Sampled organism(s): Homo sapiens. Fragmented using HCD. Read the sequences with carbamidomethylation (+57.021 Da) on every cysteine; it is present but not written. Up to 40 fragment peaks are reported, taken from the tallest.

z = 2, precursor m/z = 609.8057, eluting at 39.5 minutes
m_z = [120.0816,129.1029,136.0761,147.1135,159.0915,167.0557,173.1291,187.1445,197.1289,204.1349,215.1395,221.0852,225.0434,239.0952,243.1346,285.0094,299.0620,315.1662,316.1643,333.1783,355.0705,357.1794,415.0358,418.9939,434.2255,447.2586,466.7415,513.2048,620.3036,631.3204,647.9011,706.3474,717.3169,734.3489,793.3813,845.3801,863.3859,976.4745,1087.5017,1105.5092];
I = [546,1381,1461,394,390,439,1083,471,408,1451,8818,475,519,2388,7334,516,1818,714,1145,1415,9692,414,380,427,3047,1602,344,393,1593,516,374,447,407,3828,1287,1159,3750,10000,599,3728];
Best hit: IELENWTEGK (99%)
Formula: C54H83N13O19
Theoretical neutral mass: 1217.5928 Da
Explained intensity: 65%
Observed mass: 1217.597 Da
Peak assignments:
- 147.11: y1
- 204.13: y2
- 333.18: y3
- 434.23: y4
- 620.30: y5
- 734.35: y6
- 863.39: y7
- 976.47: y8
- 1105.51: y9
- 243.13: b2
- 129.10: y1-H2O
- 315.17: y3-H2O
- 717.32: y6-NH3
- 845.38: y7-H2O
- 1087.50: y9-H2O
- 215.14: a2
- 357.18: internal LEN
- 159.09: W immonium